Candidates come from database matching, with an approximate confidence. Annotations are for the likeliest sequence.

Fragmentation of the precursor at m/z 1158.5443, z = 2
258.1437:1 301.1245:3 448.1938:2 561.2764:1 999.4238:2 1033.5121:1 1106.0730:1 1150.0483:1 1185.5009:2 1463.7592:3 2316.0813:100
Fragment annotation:
y9 999.4238
y10 1185.5009
b2 301.1245
b3 448.1938
b4 561.2764
y2-18 258.1437
parent-17^2 1150.0483
ID: HYFIGITEAVWDYASGTEEK 90%
Elemental formula: C107H150N24O34 | Calculated monoisotopic mass: 2315.0746 Da | Error: -0.3 ppm | Intensity explained: 9% | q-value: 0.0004 | Residues whose order the peaks leave open: H1-Y2, G5-V10, D12-K20

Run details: The sample originates from Mus musculus. The sample: material: sperm from caudal epididymis; time: 8 weeks old; multiplexed genotypes: Tmem232 knockout and wild type. Proteolysis: trypsin. Mass spectrometer: timsTOF Pro. Processing: isotope clusters collapsed and converted to charge 1; other peaks left as measured.